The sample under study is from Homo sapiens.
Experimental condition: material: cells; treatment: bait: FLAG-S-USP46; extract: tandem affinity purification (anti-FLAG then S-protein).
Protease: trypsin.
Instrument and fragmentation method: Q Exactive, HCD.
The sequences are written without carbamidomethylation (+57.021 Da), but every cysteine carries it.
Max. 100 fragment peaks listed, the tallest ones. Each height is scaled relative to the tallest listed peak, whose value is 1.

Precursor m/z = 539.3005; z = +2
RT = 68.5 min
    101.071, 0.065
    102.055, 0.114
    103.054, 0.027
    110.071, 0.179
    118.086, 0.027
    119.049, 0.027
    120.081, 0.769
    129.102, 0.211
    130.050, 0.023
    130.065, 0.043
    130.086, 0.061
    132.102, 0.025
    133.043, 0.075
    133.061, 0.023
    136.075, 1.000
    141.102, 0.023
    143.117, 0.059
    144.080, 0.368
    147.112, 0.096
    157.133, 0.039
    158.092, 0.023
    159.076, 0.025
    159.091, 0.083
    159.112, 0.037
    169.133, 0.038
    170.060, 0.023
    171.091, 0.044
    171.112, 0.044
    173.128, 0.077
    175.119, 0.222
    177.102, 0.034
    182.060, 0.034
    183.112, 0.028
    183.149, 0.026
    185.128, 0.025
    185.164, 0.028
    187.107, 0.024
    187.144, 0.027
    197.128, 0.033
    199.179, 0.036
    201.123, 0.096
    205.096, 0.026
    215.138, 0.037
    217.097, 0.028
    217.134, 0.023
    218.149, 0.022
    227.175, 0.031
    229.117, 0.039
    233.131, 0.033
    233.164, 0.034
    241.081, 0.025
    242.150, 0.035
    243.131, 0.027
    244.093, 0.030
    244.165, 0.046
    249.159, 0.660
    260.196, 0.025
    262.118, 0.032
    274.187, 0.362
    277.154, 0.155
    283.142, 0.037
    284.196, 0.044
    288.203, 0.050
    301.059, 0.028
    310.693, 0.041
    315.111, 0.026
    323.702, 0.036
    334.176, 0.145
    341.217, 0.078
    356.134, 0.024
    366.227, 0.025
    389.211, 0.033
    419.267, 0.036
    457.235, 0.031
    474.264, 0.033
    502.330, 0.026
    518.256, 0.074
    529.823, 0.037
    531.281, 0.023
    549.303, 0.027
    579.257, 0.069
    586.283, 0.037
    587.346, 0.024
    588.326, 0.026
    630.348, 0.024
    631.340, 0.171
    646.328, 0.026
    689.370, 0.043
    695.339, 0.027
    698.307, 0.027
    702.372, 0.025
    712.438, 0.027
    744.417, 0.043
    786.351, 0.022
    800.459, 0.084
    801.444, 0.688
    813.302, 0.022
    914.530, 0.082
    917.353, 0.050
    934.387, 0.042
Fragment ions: {"175.119": "y1 +R", "274.187": "y2 +V", "389.211": "y3 +N[Deamidated]", "518.256": "y4 +E", "631.340": "y5 +L", "744.417": "y6 +L", "801.444": "y7 +G", "914.530": "y8 +L", "277.154": "b2 +YL", "334.176": "b3 +G", "158.092": "y1-NH3", "249.159": "a2", "143.117": "int LG-CO", "171.112": "int LG", "199.179": "int LL-CO", "215.138": "int LE-CO", "227.175": "int LL", "243.131": "int LE", "284.196": "int LGL", "102.055": "immonium E", "136.075": "immonium Y"}
ID: YLGLLEN[Deamidated]VR
Estimated probability: 0.99
Molecular formula: C49H80N12O15
Monoisotopic mass: 1076.5866 Da
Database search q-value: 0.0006
Neutral mass: 1076.586 Da
Order not shown by the fragments: none